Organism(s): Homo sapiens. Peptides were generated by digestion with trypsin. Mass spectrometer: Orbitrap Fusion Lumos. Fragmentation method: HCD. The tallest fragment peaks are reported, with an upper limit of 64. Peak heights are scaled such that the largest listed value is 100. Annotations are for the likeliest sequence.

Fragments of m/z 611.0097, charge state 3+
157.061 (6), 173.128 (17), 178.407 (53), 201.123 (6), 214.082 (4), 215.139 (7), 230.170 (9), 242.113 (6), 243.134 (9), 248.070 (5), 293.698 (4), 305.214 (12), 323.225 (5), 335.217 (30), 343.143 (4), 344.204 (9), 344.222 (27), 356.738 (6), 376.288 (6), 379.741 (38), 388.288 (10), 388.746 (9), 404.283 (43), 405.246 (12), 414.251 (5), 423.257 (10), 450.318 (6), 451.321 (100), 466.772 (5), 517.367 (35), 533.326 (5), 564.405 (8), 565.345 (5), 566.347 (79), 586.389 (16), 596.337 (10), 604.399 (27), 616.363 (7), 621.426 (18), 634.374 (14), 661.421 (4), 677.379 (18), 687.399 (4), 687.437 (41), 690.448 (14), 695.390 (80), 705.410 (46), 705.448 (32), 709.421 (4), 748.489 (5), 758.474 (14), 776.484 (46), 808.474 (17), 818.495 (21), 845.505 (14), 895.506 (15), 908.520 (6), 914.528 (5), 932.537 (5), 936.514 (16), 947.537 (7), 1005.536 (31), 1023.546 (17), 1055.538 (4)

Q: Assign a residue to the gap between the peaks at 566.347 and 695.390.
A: The peaks are 129.043 apart, matching glutamate (E) with residue mass 129.043.

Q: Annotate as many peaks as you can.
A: y1 451.321 | y2 566.347 | y3 695.390 | y4 808.474 | y5 895.506 | y6 1055.538 | b1 404.283 | b2 517.367 | b3 604.399 | b4 705.448 | b5 776.484 | b6 936.514 | b7 1023.546 | y3-H2O 677.379 | b3-H2O 586.389 | b4-H2O 687.437 | b5-H2O 758.474 | b7-H2O 1005.536 | a1 376.288 | a5 748.489 | a6 908.520 | IS-CO internal 173.128 | IS internal 201.123 | LE-CO internal 215.139 | LE internal 243.134 | C(+57.02)S internal 248.070 | whole tag 305.214

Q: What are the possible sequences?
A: (+304.21)-VISTAC(+57.02)SLEDK(+304.21)
Match confidence: 0.99
Could also be: none